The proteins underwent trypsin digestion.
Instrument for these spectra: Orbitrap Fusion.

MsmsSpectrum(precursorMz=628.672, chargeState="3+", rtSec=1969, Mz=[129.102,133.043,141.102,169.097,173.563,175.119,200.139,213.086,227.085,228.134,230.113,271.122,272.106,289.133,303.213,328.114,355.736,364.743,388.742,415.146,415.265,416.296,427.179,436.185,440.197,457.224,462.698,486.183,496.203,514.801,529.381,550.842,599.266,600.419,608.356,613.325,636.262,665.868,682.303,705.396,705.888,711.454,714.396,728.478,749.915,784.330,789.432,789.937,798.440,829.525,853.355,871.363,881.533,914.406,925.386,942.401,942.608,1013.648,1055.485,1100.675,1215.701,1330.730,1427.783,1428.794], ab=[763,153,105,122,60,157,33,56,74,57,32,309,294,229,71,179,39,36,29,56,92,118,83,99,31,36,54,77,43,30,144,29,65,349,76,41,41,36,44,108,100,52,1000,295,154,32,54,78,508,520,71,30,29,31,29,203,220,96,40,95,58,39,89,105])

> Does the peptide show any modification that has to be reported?
Yes, the peptide has carbamidomethylation on C1.

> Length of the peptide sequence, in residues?
The peptide has 17 residues.

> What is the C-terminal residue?
Arginine (R).

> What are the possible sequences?
- C(cam)KPAPDDSALTQALLKR	95%

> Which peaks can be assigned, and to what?
133.043 a_1, 141.102 int(PA-CO), 169.097 int(PA), 175.119 y_1, 200.139 y_3-NH3 2+, 213.086 int(PD), 230.113 int(TQ), 271.122 b_2-H2O, 272.106 b_2-NH3, 289.133 b_2, 303.213 y_2, 328.114 int(PDD), 364.743 y_6 2+, 415.146 int(PDDS), 415.265 y_7 2+, 416.296 y_3, 427.179 b_8-H2O 2+, 436.185 b_8 2+, 440.197 b_4-NH3, 457.224 b_4, 462.698 b_9-H2O 2+, 486.183 int(PDDSA), 496.203 int(PAPDD), 529.381 y_4, 550.842 y_10 2+, 599.266 int(PDDSAL), 600.419 y_5, 608.356 y_11 2+, 665.868 y_12 2+, 705.396 y_13-H2O 2+, 705.888 y_13-NH3 2+, 711.454 y_6-NH3, 714.396 y_13 2+, 728.478 y_6, 749.915 y_14 2+, 784.330 b_7, 789.432 y_15-H2O 2+, 789.937 y_15-H2O 2+ iso1, 798.440 y_15 2+, 829.525 y_7, 853.355 b_8-H2O, 871.363 b_8, 914.406 a_9, 942.401 b_9, 942.608 y_8, 1013.648 y_9, 1055.485 b_10, 1100.675 y_10, 1215.701 y_11, 1330.730 y_12, 1427.783 y_13, 1428.794 y_13 iso1

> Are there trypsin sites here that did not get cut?
1 in total, after K16.

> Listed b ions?
b2, b4, b7, b8, b9 and b10.

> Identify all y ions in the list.
y1, y2, y3, y4, y5, y6, y7, y8, y9, y10, y11, y12, y13, y14 and y15.

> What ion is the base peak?
The ion observed at m/z 714.396 is y_13 2+. It represents the last 13 residues (PDDSALTQALLKR), charge 2+.